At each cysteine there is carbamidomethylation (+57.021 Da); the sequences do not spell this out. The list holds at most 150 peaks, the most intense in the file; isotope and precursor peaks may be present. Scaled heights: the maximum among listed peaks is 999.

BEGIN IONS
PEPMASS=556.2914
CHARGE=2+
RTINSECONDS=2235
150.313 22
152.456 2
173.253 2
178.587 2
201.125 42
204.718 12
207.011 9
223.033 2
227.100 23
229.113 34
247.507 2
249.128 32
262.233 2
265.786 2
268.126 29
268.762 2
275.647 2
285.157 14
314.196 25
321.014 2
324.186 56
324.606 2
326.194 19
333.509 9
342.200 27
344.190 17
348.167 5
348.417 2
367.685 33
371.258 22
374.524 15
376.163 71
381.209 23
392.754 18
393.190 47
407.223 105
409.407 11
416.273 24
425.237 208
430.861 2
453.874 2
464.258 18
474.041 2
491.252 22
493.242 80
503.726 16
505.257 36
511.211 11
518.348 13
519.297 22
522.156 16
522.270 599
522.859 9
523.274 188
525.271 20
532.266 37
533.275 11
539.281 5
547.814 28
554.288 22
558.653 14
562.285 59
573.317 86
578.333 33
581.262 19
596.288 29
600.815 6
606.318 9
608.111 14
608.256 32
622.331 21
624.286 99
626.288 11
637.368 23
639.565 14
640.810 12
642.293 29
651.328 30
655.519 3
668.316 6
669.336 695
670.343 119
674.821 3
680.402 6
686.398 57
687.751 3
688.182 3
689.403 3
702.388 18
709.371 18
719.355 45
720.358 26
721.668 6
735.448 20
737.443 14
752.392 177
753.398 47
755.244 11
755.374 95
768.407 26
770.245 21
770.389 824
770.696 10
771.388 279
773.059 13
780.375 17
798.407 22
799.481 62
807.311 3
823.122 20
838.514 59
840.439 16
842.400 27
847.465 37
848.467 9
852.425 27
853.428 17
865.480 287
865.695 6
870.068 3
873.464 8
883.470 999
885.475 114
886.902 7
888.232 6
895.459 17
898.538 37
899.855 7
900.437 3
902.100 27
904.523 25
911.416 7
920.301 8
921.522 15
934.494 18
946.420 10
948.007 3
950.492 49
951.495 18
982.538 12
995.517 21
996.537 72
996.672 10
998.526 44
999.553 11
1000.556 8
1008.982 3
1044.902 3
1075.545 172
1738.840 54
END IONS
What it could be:
1. EVLTFPFMK, probability 99%
Calculated mass: 1110.5784 Da
Intensity explained: 54%
Cleavages seen: 5 of 8
Protein: lysine--tRNA ligase (PDIGIT_LOCUS15508, A0A9W4XSU1)
Location: 574-582
Species: Periconia digitata
Measured neutral mass: 1110.568 Da
Order not fixed by the main ion series: P6-K9
Fragment matches: [(883.470, "y7"), (770.389, "y6"), (669.336, "y5"), (522.270, "y4"), (771.388, "y6 isotope"), (425.237, "b4-H2O"), (523.274, "y4 isotope"), (670.343, "y5 isotope"), (493.242, "internal TFPF"), (324.186, "b3-H2O"), (201.125, "a2"), (342.200, "b3"), (982.538, "y8")]

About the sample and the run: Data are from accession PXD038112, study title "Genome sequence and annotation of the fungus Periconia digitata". Organism of origin: Periconia digitata. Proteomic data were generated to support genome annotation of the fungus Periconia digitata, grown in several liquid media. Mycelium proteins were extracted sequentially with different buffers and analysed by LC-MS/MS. Proteins were proteolysed with trypsin. The data come from timsTOF Pro.